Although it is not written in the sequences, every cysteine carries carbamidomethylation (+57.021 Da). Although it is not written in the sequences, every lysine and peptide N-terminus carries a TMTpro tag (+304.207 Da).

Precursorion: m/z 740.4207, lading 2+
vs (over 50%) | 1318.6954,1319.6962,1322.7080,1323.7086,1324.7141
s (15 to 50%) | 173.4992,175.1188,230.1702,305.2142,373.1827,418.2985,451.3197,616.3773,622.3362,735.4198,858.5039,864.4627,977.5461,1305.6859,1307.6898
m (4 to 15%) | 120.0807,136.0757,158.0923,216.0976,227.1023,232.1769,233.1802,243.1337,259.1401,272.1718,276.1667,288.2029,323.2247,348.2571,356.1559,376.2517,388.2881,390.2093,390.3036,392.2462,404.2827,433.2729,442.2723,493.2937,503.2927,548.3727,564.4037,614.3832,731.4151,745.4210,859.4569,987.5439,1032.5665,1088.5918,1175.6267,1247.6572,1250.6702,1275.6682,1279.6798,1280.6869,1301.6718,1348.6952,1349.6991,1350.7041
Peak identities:
y1-NH3+ 158.09
y1+ 175.12
y2-NH3+ 259.14
y2+ 276.17
whole tag 305.21
y3-NH3+ 373.18
y3+ 390.21
b1+ 392.25
b2+ 493.29
y4+ 503.29
y5+ 616.38
b3+ 622.34
precursor-H2O++ 731.42
b4+ 735.42
y6+ 745.42
y7+ 858.50
b5+ 864.46
b6+ 977.55
y8+ 987.54
y9+ 1088.59
Putative IDs:
#1 STELELLNTR (high, 99%)
Chemical formula: C57[13C]7H111N15[15N]2O22 | Mass error: +0.2 ppm | Explained intensity: 33% | Bond coverage: 9 of 9 | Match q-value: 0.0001 | Source protein: Rab11 family-interacting protein 4 (Rab11fip4, D3ZHE5) | Taxon: Rattus norvegicus | Observed mass: 1478.827 Da

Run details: The analysed material came from Rattus norvegicus. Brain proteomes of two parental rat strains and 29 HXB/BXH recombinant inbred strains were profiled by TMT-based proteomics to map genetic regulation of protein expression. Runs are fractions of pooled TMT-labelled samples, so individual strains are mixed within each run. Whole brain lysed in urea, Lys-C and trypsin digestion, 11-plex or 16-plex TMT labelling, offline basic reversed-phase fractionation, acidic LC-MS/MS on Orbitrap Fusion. Proteolysis: trypsin. Fragmentation by HCD; spectra measured on Orbitrap Fusion.